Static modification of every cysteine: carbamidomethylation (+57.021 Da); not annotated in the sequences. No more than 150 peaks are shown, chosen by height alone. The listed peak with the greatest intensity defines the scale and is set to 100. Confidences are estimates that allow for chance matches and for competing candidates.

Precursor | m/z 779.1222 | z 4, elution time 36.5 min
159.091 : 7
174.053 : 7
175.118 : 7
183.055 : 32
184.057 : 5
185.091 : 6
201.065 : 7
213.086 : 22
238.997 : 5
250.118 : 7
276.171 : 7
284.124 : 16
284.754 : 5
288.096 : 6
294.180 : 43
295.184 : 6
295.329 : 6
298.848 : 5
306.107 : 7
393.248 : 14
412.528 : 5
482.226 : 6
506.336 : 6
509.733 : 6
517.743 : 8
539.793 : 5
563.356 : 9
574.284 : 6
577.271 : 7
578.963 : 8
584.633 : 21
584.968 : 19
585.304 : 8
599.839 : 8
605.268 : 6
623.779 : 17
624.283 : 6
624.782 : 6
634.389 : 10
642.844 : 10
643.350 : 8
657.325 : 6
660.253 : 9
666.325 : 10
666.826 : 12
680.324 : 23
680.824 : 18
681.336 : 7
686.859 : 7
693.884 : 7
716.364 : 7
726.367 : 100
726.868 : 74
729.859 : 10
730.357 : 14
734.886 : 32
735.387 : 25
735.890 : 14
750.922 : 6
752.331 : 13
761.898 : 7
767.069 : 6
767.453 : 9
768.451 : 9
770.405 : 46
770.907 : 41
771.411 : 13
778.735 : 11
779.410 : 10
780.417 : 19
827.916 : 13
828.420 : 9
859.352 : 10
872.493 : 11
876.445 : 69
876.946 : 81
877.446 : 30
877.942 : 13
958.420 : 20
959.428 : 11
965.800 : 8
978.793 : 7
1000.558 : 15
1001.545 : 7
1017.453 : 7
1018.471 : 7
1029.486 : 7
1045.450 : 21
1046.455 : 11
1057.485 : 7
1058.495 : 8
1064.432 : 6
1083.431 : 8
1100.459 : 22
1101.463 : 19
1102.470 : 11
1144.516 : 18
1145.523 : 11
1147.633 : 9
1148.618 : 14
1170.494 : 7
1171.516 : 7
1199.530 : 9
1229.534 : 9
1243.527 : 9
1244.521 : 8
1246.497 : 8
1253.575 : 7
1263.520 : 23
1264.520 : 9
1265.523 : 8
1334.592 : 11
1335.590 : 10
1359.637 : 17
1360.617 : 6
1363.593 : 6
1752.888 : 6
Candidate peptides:
1. W(diox)SVSGDREDAAGVPDAPSHFQHTAGLVFK (0.90)
Chemical formula: C137H201N39O45
Theoretical neutral mass: 3112.4639 Da
Cleavages seen: 17 of 28
Protein match: OmpA/MotB domain protein (Fjoh_0697, A5FM39)
Residues: 187-215
Organism: Flavobacterium johnsoniae
Precursor neutral mass: 3112.460 Da
Order not fixed by the main ion series: V3-D9, A10-G12, P17-S18, H22-T23, F28-K29
Peak labels:
159.09	immonium W
185.09	internal-PS
213.09	internal-PD
276.17	y2-H2O
284.12	internal-PDA
288.10	b2-H2O
294.18	y2
295.18	y2 iso1
306.11	b2
393.25	y3
506.34	y4
563.36	y5
584.63	y16^3
584.97	y16^3 iso1
585.30	y16^3 iso2
605.27	internal-PDAPSH
634.39	y6
642.84	y11^2
643.35	y11^2 iso1
726.37	y13-NH3^2
726.87	y13-NH3^2 iso1
734.89	y13^2
735.39	y13^2 iso1
735.89	y13^2 iso2
761.90	y14-NH3^2
770.41	y14^2
770.91	y14^2 iso1
771.41	y14^2 iso2
827.92	y15^2
828.42	y15^2 iso1
872.49	y8
876.45	y16^2
876.95	y16^2 iso1
877.45	y16^2 iso2
877.94	y16^2 iso3
965.80	y28^3
1000.56	y9
1064.43	b9
1147.63	y10
1246.50	b12-NH3
1263.52	b12
1264.52	b12 iso1
1265.52	b12 iso2

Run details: The biological source of the sample is Flavobacterium johnsoniae UW101. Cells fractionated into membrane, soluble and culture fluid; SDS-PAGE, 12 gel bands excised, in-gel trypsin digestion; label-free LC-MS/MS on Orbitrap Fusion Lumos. The sample: strain: UW101; extract: SDS-PAGE gel bands, trypsin digest. Proteolysis was carried out with trypsin. The measurements were made on Orbitrap Fusion Lumos.